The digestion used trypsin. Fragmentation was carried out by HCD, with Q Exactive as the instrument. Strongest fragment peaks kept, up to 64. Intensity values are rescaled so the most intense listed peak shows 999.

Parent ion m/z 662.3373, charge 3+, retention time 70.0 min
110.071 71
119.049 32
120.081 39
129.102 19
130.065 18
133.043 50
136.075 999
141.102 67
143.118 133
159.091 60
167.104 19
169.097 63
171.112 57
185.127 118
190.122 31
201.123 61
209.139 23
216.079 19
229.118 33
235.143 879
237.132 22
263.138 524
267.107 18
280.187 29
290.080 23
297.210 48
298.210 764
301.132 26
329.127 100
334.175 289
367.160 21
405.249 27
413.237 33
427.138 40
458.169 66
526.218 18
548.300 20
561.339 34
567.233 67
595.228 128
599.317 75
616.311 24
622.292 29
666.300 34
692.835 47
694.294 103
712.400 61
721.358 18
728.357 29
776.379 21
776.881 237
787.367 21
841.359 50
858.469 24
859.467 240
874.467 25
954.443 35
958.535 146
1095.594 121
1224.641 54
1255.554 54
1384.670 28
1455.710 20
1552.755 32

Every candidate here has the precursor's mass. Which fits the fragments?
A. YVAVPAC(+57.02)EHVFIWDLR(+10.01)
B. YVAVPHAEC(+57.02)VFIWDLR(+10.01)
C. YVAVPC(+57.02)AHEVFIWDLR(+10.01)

YVAVPAC(+57.02)EHVFIWDLR(+10.01), labeled A.

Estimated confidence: almost certain, 99%
Explained peaks: 110.07 [imm. H]; 120.08 [imm. F]; 133.04 [imm. C(cam)]; 136.08 [imm. Y]; 141.10 [PA-28 internal]; 143.12 [VA-28 internal]; 159.09 [imm. W]; 169.10 [PA internal]; 171.11 [VA internal]; 185.13 [y1]; 201.12 [DL-28 internal]; 209.14 [HV-28 internal]; 229.12 [DL internal]; 235.14 [a2]; 237.13 [HV internal]; 263.14 [b2]; 267.11 [EH internal]; 290.08 [C(+57.02)E internal]; 298.21 [y2]; 329.13 [PAC(+57.02) internal]; 334.18 [b3]; 413.24 [y3]; 427.14 [C(+57.02)EH internal]; 458.17 [PAC(+57.02)E internal]; 548.30 [y8^2]; 595.23 [PAC(+57.02)EH internal]; 599.32 [y4]; 692.84 [y10^2]; 694.29 [PAC(+57.02)EHV internal]; 712.40 [y5]; 728.36 [y11^2]; 776.88 [y12^2]; 859.47 [y6]; 958.54 [y7]; 1095.59 [y8]; 1224.64 [y9]; 1384.67 [y10]; 1455.71 [y11]; 1552.76 [y12]